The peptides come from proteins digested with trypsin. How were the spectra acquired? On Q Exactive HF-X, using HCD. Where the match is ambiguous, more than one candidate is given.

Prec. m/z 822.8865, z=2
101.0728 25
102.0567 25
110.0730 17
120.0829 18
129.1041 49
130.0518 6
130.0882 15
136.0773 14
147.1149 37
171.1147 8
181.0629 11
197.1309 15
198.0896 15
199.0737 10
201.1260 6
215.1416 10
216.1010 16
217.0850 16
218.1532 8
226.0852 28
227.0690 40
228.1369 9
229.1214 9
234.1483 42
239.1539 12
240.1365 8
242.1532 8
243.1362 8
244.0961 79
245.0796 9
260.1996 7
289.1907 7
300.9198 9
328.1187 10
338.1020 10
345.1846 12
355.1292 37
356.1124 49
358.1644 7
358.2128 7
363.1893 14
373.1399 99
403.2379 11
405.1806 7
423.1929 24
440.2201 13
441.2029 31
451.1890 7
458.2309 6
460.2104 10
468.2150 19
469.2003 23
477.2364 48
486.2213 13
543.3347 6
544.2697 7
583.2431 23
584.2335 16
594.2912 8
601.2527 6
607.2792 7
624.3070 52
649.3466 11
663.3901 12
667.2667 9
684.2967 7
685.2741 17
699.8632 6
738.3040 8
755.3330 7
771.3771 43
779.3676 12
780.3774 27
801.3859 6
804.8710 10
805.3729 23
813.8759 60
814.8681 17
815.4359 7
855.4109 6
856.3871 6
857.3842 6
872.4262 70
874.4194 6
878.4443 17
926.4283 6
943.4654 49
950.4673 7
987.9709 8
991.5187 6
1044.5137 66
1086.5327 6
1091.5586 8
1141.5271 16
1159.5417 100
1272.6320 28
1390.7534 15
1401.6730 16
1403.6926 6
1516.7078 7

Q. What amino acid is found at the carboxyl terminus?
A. The residue is lysine (K).

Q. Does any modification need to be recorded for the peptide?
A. No.

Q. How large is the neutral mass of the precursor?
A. (m/z − 1.00728) × 2 = 1643.758 Da.

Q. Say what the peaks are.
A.
y1 147.1149
y2 234.1483
y3 363.1893
y4 477.2364
y5 624.3070
y6 771.3771
y7 872.4262
y8 943.4654
y9 1044.5137
y10 1159.5417
y11 1272.6320
y12 1401.6730
y13 1516.7078
b2 244.0961
b3 373.1399
b4 486.2213
b5 601.2527
y1-H2O 129.1041
y1-NH3 130.0882
y3-H2O 345.1846
y4-NH3 460.2104
y5-NH3 607.2792
y10-H2O 1141.5271
b2-H2O 226.0852
b2-NH3 227.0690
b3-H2O 355.1292
b3-NH3 356.1124
b4-H2O 468.2150
b4-NH3 469.2003
b5-H2O 583.2431
b5-NH3 584.2335
b6-H2O 684.2967
b6-NH3 685.2741
b7-H2O 755.3330
b8-H2O 856.3871
a1 101.0728
a2 216.1010
a4 458.2309
precursor-H2O++ 813.8759
int(DT-H2O) 199.0737
int(ID-CO) 201.1260
int(EI-CO) 215.1416
int(DT) 217.0850
int(ID) 229.1214
int(EI) 243.1362
int(DE) 245.0796
int(DEI) 358.1644
Imm-E 102.0567
Imm-F 120.0829
b8-H2O isotope 857.3842

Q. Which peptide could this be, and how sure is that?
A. QDEIDTATFFNESK (prob. 99%)

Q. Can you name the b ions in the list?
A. b2, b3, b4 and b5.